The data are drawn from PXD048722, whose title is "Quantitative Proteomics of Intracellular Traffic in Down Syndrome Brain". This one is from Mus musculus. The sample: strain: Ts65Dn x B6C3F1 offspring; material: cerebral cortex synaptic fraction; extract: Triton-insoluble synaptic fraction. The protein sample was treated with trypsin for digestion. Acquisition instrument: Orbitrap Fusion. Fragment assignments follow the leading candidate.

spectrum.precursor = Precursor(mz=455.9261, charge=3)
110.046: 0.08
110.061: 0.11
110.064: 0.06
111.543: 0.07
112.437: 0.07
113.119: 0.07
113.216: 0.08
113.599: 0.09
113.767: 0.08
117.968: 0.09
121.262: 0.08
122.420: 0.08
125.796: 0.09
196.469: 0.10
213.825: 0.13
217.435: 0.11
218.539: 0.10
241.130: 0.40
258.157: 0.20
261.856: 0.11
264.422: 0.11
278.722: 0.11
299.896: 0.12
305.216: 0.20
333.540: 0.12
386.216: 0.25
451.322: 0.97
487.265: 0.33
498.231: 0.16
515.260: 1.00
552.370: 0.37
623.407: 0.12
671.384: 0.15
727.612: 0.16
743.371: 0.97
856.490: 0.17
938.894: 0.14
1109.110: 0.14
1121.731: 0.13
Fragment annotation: {"y1 +K(+304.21)": 451.322, "y2 +T": 552.370, "y3 +A": 623.407, "b2 +TR": 258.157, "b3 +Q": 386.216, "b4 +E": 515.260, "b6 +LD": 743.371, "b2-NH3": 241.130, "b4-NH3": 498.231, "a4": 487.265, "intact tag": 305.216}
Candidate peptides: {"TRQELDATK(+304.21)": "confident"}
Modified residues: a TMTpro tag on K9
Formula: C51[13C]7H101N15[15N]2O20
Error: -1.4 ppm
Cleavages seen: 6 of 8
Order not fixed by the main ion series: T1-R2, L5-D6